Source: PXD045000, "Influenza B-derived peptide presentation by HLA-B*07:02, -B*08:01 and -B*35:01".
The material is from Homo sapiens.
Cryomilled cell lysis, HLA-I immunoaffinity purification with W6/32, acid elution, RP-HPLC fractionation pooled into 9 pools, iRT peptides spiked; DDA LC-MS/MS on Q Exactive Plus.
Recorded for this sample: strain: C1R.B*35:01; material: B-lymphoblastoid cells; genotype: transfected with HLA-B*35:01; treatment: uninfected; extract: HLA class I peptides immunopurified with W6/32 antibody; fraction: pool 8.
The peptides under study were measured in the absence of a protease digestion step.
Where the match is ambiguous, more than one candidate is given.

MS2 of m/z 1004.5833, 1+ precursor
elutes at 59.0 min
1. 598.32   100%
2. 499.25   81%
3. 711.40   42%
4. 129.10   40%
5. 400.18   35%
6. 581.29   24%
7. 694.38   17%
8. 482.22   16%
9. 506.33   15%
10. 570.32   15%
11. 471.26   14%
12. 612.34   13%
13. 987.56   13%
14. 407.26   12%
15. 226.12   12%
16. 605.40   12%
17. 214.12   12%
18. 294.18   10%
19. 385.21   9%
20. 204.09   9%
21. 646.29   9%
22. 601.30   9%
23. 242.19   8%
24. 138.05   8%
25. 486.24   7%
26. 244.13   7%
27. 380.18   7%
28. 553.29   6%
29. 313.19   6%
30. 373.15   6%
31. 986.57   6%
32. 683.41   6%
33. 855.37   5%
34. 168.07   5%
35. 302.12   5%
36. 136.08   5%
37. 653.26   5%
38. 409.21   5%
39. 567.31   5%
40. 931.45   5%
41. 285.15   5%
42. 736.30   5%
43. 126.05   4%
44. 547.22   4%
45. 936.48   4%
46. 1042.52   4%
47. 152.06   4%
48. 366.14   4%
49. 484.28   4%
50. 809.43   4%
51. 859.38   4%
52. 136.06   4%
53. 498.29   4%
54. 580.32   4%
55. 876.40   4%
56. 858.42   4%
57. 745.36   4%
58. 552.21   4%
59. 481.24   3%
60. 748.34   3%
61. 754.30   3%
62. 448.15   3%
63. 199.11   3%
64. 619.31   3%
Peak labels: 214.12: b2, 242.19: int IK, 285.15: b3, 294.18: y2, 385.21: int VADV, 400.18: b4, 407.26: y3, 471.26: a5, 481.24: b5-H2O, 482.22: b5-NH3, 499.25: b5, 506.33: y4, 570.32: a6, 581.29: b6-NH3, 598.32: b6, 605.40: y5, 683.41: a7, 694.38: b7-NH3, 711.40: b7, 986.57: p-H2O, 987.56: p-NH3
Suggested sequence: NVADVVIKF (prob. 0.99)
Matched intensity: 64%
Backbone bonds with an ion: 6 of 8
Protein match: Dolichyl-diphosphooligosaccharide--protein glycosyltransferase subunit 2 (RPN2, P04844)
Protein positions: 497-505
Observed mass: 1003.576 Da
Residues whose order the peaks leave open: N1-V2, K8-F9